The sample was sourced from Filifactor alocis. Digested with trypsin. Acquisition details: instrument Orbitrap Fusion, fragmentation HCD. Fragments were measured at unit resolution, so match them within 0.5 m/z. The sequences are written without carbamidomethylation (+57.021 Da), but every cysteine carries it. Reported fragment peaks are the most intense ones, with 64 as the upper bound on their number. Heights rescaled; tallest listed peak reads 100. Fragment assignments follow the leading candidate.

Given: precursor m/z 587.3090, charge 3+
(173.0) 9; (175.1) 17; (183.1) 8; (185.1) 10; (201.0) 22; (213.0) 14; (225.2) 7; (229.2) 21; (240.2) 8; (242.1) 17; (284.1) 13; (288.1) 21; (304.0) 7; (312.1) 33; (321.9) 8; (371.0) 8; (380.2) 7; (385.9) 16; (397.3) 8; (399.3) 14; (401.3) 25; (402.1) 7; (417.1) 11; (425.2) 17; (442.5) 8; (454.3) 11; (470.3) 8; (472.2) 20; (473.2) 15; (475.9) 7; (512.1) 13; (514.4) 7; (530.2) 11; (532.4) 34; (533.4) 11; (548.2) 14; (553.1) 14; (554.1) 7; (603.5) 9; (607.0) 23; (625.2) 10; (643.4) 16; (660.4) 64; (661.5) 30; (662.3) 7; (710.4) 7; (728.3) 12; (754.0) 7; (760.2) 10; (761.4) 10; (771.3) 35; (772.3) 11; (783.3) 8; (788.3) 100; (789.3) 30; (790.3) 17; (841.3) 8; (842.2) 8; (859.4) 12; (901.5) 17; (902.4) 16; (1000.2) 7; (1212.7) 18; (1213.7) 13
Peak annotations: 175.1 [y1] | 288.1 [y2] | 401.3 [y3] | 532.4 [y4] | 660.4 [y5] | 788.3 [y6] | 901.5 [y7] | 1212.7 [y10] | 607.0 [y10^2] | 201.0 [b2] | 417.1 [b4] | 548.2 [b5] | 760.2 [b7] | 859.4 [b8] | 514.4 [y4-18] | 183.1 [b2-18] | 312.1 [b3-18] | 530.2 [b5-18] | 841.3 [b8-18] | 771.3 [y13-18^2 or y6-17] | 402.1 [y3 13C] | 533.4 [y4 13C] | 661.5 [y5 13C] | 789.3 [y6 13C] | 1213.7 [y10 13C]
Proposed sequence: LSESMPDVLQQMLLR 99%
Mods: none; Molecular formula: C75H130N20O24S2; Calculated monoisotopic mass: 1758.9008 Da; Intensity explained: 57%; Cleavages seen: 11 of 14; Measured neutral mass: 1758.905 Da; Order not fixed by the main ion series: L1-S2, E3-S4, P6-D7